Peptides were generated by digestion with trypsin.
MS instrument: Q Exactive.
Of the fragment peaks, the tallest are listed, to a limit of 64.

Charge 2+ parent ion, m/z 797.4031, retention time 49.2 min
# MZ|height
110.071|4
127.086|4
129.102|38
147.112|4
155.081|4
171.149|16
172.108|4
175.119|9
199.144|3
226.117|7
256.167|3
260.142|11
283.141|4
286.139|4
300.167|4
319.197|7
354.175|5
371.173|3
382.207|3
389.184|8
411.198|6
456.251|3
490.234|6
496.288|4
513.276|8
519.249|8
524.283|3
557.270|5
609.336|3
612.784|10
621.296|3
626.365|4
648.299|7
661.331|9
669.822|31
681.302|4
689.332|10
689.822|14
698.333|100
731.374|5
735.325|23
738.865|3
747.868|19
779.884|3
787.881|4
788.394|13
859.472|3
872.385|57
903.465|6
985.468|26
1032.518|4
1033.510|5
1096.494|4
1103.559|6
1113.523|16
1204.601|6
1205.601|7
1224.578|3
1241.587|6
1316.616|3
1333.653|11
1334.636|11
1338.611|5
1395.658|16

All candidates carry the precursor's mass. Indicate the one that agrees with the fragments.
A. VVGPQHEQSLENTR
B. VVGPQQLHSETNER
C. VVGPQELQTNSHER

B, sequence VVGPQQLHSETNER. Totals of matched b and y ions: 13 for A, 18 for B and 11 for C.

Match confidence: 99%
Peaks accounted for:
110.071: H immonium
127.086: int(GP-28)
155.081: int(GP)
171.149: a2
175.119: y1
199.144: b2
226.117: int(PQ)
256.167: b3
283.141: int(GPQ)
354.175: int(PQQ)
382.207: int(VGPQ)
411.198: int(GPQQ)
519.249: y4
557.270: y9^2
609.336: b6
612.784: y10-17^2
621.296: y10^2
648.299: y5
669.822: y11^2
689.332: y12-18^2
689.822: y12-17^2
698.333: y12^2
735.325: y6
738.865: y13-18^2
747.868: y13^2
788.394: parent-18^2
859.472: b8
872.385: y7
985.468: y8
1096.494: y9-17
1113.523: y9
1241.587: y10
1395.658: y12
Probably mixed in: MKETAENYLGHTAK/2 at m/z 796.89, with y1 147.112, b2 260.142, y3 319.197, b3 389.184, b4 490.234, y5 513.276, y6 626.365, y8 903.465, y11 1204.601